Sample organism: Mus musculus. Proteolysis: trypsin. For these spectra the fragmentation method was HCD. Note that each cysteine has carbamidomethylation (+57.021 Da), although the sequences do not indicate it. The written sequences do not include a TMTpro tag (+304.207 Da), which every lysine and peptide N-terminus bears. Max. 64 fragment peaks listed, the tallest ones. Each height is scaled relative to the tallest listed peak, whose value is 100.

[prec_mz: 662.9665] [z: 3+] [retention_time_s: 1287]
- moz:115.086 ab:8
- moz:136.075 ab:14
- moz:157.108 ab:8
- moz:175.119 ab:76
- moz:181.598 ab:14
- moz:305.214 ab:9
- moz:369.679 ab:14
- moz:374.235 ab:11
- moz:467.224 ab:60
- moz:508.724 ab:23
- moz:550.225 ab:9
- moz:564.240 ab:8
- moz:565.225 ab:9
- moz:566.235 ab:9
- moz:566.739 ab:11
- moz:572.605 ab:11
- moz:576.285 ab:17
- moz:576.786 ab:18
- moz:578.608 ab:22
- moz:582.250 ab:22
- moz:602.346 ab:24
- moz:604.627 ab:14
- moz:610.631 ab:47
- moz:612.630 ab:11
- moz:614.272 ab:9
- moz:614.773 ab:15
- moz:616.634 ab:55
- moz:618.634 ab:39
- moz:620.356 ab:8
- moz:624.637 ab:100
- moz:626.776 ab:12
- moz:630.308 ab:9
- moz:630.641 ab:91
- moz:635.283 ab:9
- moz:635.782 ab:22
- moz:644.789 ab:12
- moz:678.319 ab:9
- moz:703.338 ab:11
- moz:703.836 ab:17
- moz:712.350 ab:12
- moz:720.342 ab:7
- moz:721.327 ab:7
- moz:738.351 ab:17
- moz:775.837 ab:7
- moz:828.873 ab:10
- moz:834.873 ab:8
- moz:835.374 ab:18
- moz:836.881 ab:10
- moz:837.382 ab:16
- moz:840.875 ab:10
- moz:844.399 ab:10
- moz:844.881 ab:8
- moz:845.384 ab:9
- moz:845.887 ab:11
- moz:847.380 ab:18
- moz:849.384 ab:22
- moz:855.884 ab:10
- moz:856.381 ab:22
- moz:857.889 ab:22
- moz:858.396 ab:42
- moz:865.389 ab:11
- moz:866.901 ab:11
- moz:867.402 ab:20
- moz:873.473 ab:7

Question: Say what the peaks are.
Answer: 175.119: y1 | 467.224: y3 | 582.250: y4 | 738.351: y5 | 369.679: y5 2+ | 508.724: y7 2+ | 566.235: y8 2+ | 157.108: y1-H2O | 564.240: y4-H2O | 565.225: y4-NH3 | 720.342: y5-H2O | 721.327: y5-NH3 | 835.374: y6-H2O | 635.283: y9-H2O 2+ | 602.346: b3-H3PO4 | 873.473: b5-H3PO4 | 576.285: b7-H3PO4 2+ | 630.308: precursor-H3PO4 3+ | 550.225: DRDY internal | 136.075: imm Y | 305.214: whole tag | 566.739: y8 2+ isotope | 576.786: b7-H3PO4 2+ isotope

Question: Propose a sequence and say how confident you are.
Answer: S(ph)IDRDYDRDYER, 0.99

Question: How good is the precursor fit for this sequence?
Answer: Theory gives m/z 662.9674; the error is then -1.4 ppm.

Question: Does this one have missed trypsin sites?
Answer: Yes: after R4 and R8 (2 in all).

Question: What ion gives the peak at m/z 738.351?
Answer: Identity of m/z 738.351: y5 - the last 5 residues (RDYER), charge 1+.

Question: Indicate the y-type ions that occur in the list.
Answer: y1, y3, y4, y5, y7 and y8.